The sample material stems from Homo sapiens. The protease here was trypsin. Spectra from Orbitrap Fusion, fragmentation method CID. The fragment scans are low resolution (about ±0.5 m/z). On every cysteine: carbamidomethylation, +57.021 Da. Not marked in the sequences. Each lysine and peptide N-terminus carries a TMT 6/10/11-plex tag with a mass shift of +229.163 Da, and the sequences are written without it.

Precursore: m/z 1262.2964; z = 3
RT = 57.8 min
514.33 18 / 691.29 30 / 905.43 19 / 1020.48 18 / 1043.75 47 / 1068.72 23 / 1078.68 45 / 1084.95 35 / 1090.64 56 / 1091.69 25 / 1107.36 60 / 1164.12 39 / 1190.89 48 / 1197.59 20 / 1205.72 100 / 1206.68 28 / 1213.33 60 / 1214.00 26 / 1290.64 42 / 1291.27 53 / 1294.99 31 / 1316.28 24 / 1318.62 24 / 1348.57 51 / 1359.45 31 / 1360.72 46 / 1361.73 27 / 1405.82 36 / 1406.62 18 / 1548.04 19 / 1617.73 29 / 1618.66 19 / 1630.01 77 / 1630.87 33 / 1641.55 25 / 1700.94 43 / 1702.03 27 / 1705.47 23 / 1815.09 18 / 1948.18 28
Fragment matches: 514.33 -> b4; 691.29 -> y4; 905.43 -> y6; 1068.72 -> y7; 1078.68 -> b19²⁺; 1084.95 -> y17²⁺; 1090.64 -> b9; 1091.69 -> b9 13C; 1107.36 -> b20²⁺; 1190.89 -> y19²⁺; 1197.59 -> y8; 1205.72 -> b10; 1206.68 -> b10 13C; 1213.33 -> b22²⁺; 1290.64 -> y21²⁺; 1294.99 -> b23²⁺; 1318.62 -> b11; 1348.57 -> y22²⁺; 1359.45 -> b24²⁺; 1360.72 -> y9; 1361.73 -> y9 13C; 1405.82 -> b12 or y23²⁺; 1548.04 -> b27²⁺; 1617.73 -> b14; 1618.66 -> b14 13C; 1630.01 -> y12; 1630.87 -> y12 13C; 1700.94 -> y13; 1702.03 -> y13 13C; 1705.47 -> b30²⁺; 1948.18 -> b17
Leading candidate: GGVALNSFDDLSPDCLGHAGLVYEYTLGEEK
Match confidence: 0.99
Mods: only the fixed ones; Formula: C162[13C]8H260N38[15N]2O55S; Monoisotopic mass: 3783.8708 Da; Share of listed intensity explained: 81%; Protein: T-complex protein 1 subunit zeta (CCT6A, P40227); Organism: Homo sapiens; Precursor neutral mass: 3783.867 Da